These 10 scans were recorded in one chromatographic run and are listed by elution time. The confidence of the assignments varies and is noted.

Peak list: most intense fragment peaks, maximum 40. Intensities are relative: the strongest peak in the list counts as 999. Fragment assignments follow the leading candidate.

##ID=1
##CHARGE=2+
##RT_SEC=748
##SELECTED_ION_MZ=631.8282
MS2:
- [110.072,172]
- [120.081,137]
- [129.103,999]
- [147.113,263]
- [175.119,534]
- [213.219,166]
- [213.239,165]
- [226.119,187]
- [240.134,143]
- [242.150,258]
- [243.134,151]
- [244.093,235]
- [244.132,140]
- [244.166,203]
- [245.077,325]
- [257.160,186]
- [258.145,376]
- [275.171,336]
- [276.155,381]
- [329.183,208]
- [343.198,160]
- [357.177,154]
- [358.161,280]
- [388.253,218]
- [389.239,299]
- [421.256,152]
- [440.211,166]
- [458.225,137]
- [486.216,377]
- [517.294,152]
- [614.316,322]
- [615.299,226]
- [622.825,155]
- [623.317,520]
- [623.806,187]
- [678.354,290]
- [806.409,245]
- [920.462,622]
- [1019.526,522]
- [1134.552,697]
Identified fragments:
175.119 y1
421.256 y3
678.354 y5
806.409 y6
920.462 y7
1019.526 y8
1134.552 y9
244.132 b2
343.198 b3
357.177 b6^2
257.160 y2-NH3
226.119 b2-H2O
440.211 b4-NH3
622.825 precursor-H2O^2
623.317 precursor-NH3^2
120.081 immonium F
Candidate: KDVNQQEFVR [99%]

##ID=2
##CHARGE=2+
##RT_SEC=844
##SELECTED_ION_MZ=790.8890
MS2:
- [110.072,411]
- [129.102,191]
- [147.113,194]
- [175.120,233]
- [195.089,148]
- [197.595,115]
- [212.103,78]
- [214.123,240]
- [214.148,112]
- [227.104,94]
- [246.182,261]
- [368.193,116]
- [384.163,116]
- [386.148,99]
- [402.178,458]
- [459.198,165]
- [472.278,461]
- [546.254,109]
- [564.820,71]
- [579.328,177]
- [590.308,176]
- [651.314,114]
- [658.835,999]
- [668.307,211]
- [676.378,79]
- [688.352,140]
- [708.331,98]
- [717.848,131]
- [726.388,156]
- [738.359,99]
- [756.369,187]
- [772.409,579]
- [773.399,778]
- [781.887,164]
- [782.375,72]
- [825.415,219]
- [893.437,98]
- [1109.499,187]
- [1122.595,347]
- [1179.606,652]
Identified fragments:
147.113 y1
246.182 y2
472.278 y4
688.352 y6
825.415 y7
1122.595 y10
1179.606 y11
590.308 y11^2
658.835 y12^2
402.178 b3
459.198 b4
756.369 b7
893.437 b8
1109.499 b10
668.307 b12^2
717.848 b13^2
129.102 y1-H2O
384.163 b3-H2O
738.359 b7-H2O
546.254 b10-H2O^2
781.887 precursor-H2O^2
782.375 precursor-NH3^2
195.089 internal HG
227.104 internal EP
651.314 internal PSIHSE
110.072 immonium H
Candidate: TYHGPSIHSEPEVK [99%]

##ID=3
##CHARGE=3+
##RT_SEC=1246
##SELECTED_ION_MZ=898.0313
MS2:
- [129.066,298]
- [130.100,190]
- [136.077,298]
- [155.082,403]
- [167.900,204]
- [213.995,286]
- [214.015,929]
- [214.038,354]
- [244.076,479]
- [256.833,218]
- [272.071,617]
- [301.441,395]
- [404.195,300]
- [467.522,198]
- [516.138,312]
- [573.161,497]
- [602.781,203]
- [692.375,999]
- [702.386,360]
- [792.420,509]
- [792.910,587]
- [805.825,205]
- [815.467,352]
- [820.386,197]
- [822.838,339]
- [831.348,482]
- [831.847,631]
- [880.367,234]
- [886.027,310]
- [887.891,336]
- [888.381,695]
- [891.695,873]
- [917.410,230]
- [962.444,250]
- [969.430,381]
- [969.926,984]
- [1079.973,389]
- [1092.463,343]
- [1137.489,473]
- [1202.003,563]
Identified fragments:
404.195 y3
962.444 y7
831.348 y13^2
887.891 y14^2
969.430 y15^2
822.838 y13-NH3^2
272.071 b2-NH3
516.138 b4-NH3
573.161 b5-NH3
891.695 precursor-NH3^3
136.077 immonium Y
831.847 y13^2+i
969.926 y15^2+i
Candidate: QC[Carbamidomethyl]EDGYYLNNNNNENQC[Carbamidomethyl]RPC[Carbamidomethyl]K at M+2 [45%] / QC[Carbamidomethyl]EDGYYLNNNNNEN[Deamidated]QC[Carbamidomethyl]RPC[Carbamidomethyl]K at M+1 [10%] / QC[Carbamidomethyl]EDGYYLNNN[Deamidated]NNENQC[Carbamidomethyl]RPC[Carbamidomethyl]K at M+1 [5%] / QC[Carbamidomethyl]EDGYYLNNNN[Deamidated]NENQC[Carbamidomethyl]RPC[Carbamidomethyl]K at M+1 [5%] / none of these [35%]
A deamidated peptide is hard to tell from a heavier isotope of the unmodified one.

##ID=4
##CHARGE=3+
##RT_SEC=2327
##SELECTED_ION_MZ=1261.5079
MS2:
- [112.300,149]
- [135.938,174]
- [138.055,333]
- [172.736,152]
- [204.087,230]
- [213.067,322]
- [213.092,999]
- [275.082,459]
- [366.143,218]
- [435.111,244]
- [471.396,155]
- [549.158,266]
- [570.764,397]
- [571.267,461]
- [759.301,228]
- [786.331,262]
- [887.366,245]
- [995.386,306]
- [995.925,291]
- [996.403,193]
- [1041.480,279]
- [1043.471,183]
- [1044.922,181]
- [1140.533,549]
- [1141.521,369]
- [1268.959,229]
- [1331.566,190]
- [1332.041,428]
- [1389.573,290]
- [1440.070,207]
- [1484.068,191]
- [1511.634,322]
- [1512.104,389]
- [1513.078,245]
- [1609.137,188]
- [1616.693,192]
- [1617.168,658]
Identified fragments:
786.331 y6
887.366 y7
1043.471 y9
1140.533 y10
570.764 y10^2
995.386 y17^2
1044.922 y18^2
1331.566 y23^2
1511.634 y27^2
1616.693 y29^2
275.082 b2
435.111 b3
549.158 b4
759.301 b6
571.267 y10^2+i
Candidate: C[Carbamidomethyl]NC[Carbamidomethyl]NPIGSTN[Deamidated]GQC[Carbamidomethyl]DIVSGQC[Carbamidomethyl]EC[Carbamidomethyl]QPGVTGQHC[Carbamidomethyl]ER at M+2 [75%] / C[Carbamidomethyl]NC[Carbamidomethyl]NPIGSTNGQ[Deamidated]C[Carbamidomethyl]DIVSGQC[Carbamidomethyl]EC[Carbamidomethyl]QPGVTGQHC[Carbamidomethyl]ER at M+2 [10%] / none of these [15%]

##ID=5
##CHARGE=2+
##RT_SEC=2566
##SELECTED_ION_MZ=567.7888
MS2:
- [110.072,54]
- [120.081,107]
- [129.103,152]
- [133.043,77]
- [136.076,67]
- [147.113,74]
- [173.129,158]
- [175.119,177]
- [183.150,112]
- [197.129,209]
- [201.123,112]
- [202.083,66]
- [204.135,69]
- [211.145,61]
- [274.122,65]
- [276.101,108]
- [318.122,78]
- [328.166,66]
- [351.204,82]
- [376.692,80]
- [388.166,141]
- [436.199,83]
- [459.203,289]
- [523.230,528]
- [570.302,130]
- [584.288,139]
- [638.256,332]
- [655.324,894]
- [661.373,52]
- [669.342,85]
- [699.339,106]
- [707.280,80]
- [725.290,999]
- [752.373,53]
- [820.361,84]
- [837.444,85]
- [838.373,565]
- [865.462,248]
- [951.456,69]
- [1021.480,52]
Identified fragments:
175.119 y1
661.373 y5
202.083 b2
Candidate: SNAAELEMLR at M+1 [30%] / none of these [70%]

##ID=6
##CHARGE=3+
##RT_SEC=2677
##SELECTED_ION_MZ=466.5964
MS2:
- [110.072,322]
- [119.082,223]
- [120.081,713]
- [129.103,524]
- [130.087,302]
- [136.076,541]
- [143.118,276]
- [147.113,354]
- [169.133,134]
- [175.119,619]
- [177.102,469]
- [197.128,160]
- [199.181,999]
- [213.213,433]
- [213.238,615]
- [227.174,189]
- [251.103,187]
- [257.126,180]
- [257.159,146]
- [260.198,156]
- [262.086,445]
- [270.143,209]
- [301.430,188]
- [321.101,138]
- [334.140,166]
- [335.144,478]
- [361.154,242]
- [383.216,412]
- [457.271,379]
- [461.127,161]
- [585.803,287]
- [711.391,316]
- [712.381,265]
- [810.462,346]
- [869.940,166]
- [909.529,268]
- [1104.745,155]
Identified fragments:
175.119 y1
383.216 y3
711.391 y6
810.462 y7
909.529 y8
585.803 y10^2
227.174 b2
199.181 a2
361.154 internal TC[Carbamidomethyl]V
110.072 immonium H
Candidate: LITC[Carbamidomethyl]VVTNIAHR at M+1 [99%]

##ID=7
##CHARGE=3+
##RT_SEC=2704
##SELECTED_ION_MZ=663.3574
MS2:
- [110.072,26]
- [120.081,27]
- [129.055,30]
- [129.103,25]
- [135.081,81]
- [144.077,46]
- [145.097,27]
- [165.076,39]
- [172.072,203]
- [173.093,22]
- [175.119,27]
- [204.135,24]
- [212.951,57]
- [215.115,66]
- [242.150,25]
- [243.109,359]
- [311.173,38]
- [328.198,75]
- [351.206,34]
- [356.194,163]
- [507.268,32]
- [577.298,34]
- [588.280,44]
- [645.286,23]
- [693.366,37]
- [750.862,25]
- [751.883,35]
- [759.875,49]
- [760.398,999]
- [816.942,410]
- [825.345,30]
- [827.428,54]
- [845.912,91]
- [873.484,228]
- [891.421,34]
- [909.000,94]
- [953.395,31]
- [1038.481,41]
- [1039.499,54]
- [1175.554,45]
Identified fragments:
175.119 y1
827.428 y7
1039.499 y9
760.398 y13^2
816.942 y14^2
873.484 y15^2
909.000 y16^2
172.072 b2
243.109 b3
356.194 b4
751.883 y13-NH3^2
144.077 a2
215.115 a3
328.198 a4
242.150 internal GAI
693.366 internal PVQRPD
Candidate: [Carbamidomethyl]-GGAILPVQRPDVTTTYSR [35%] / none of these [65%]

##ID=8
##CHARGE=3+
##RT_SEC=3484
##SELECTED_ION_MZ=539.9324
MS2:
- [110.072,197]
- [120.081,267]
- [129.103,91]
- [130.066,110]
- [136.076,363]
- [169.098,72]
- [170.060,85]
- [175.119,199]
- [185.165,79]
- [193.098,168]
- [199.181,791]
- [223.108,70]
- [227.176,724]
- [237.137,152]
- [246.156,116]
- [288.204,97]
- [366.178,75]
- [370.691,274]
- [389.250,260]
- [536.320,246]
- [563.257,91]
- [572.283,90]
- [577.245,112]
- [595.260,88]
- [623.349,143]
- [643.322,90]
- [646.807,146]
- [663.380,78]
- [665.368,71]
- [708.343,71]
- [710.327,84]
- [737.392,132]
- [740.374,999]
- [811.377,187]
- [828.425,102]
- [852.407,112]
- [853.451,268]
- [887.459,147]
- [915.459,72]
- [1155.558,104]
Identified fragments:
175.119 y1
246.156 y2
563.257 y4
710.327 y5
811.377 y6
595.260 b8
708.343 b9
577.245 b8-H2O
110.072 immonium H
120.081 immonium F
Candidate: GHGAGGASIVTFW[Oxidation]DAR [40%] / none of these [60%]

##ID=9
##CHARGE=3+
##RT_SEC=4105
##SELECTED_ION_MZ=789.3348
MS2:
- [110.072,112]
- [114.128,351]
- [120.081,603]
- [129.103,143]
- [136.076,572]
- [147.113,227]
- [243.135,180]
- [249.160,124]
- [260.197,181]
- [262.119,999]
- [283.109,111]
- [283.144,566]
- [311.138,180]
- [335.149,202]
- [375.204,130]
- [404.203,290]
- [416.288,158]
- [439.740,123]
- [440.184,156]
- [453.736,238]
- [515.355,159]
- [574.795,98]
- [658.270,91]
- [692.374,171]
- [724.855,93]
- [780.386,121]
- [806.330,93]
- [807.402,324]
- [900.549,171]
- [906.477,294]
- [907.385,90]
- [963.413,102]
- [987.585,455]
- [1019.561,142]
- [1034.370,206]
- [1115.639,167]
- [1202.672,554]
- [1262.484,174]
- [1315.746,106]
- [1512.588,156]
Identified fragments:
335.149 y2
658.270 y5
1034.370 y8
1262.484 y10
1512.588 y12
806.330 y13^2
963.413 y16^2
311.138 b2
440.184 b3
283.144 a2
110.072 immonium H
120.081 immonium F
136.076 immonium Y
Candidate: YFELNSVSYDLSEC[Carbamidomethyl]HADC[Carbamidomethyl]R at M+1 [90%]

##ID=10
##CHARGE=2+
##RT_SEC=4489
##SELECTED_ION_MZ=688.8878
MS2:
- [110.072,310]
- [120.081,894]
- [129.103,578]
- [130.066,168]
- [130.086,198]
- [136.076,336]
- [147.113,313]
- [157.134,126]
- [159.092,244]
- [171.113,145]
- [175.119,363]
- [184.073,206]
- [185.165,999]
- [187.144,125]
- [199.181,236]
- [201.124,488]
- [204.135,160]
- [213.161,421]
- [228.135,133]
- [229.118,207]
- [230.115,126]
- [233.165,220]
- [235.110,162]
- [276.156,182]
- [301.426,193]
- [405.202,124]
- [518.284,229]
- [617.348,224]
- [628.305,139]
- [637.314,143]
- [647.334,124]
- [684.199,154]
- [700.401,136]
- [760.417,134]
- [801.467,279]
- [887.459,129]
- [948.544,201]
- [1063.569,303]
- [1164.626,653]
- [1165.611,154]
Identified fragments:
147.113 y1
276.156 y2
405.202 y3
518.284 y4
617.348 y5
801.467 y7
948.544 y8
1063.569 y9
1164.626 y10
213.161 b2
760.417 b7
129.103 y1-H2O
130.086 y1-NH3
185.165 a2
171.113 internal AV
120.081 immonium F
Candidate: VLTDFLAVLEEK [99%]

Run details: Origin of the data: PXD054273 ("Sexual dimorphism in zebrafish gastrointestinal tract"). Species sampled: Danio rerio. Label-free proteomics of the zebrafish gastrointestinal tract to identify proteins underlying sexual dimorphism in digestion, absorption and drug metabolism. Proteins were digested with trypsin. Fragmentation by HCD; spectra measured on Q Exactive HF.